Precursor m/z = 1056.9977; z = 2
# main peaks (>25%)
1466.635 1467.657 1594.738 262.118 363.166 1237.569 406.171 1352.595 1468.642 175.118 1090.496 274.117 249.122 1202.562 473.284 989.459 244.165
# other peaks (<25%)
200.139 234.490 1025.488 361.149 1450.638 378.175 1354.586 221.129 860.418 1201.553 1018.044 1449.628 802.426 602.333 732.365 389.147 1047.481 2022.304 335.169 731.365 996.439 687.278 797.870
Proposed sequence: (carb)-TFNIKNDFTEEEEAQVR
Match confidence: very strong, 99%
Modified residues: carbamylation on the N-terminus | Formula: C90H137N25O34 | Theoretical neutral mass: 2111.9760 Da | Cleavages seen: 12 of 16 | Protein: S-phase kinase-associated protein 1 (SKP1, P63208) | Location: 138-154 | Protein's organism: Homo sapiens | Neutral mass: 2111.981 Da | Order not fixed by the main ion series: T1-N3, A14-V16
Ions assigned:
m/z 175.12: y1
m/z 221.13: internal-FT-CO
m/z 249.12: internal-FT
m/z 262.12: internal-FN
m/z 274.12: b2-H2O
m/z 378.18: a3
m/z 389.15: b3-NH3
m/z 406.17: b3
m/z 473.28: y4
m/z 602.33: y5
m/z 731.37: y6
m/z 797.87: y13²⁺
m/z 860.42: y7
m/z 989.46: y8
m/z 1090.50: y9
m/z 1237.57: y10
m/z 1352.60: y11
m/z 1449.63: y12-NH3
m/z 1450.64: y12-NH3+i
m/z 1466.64: y12
m/z 1594.74: y13

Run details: Source organism: Homo sapiens. Sample conditions: material: lung tissue; clinical group: lung squamous cell carcinoma tumor; method: label-free LC-MS/MS, Q Exactive, basic reversed-phase fractionation; fraction: bRPLC fraction 04. The digesting enzyme was trypsin. MS2 fragmentation method: HCD.